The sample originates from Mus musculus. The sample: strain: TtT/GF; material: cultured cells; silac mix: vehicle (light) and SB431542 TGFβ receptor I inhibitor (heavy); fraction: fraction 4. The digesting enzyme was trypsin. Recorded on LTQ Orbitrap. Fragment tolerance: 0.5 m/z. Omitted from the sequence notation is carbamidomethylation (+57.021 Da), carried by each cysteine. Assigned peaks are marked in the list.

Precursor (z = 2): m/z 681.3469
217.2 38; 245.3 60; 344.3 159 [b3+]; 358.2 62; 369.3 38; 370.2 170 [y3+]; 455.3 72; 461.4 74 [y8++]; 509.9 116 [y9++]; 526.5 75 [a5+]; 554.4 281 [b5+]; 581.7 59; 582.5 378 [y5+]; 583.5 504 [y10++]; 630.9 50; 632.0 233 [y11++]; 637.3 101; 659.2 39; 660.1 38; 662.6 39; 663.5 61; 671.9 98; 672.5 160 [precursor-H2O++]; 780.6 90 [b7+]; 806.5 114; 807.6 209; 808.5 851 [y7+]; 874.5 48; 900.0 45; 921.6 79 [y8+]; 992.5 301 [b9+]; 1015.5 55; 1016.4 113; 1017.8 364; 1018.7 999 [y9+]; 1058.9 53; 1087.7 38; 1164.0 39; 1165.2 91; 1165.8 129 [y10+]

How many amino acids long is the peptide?
Number of residues: 12.

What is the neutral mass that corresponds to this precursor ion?
1360.679 Da, found by subtracting 1.00728 from the m/z and multiplying the difference by 2.

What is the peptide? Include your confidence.
VPFPIPEPDGCK(+6)
Confidence: high, 99%

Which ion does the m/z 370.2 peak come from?
What appears at m/z 370.2 is y3+, namely the last 3 residues (GCK), charge 1+.

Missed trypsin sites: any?
The peptide contains none.

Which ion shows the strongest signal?
The signal at m/z 1018.7 corresponds to y9+, namely the last 9 residues (PIPEPDGCK), charge 1+.

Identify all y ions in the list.
y3, y5, y7, y8, y9, y10 and y11.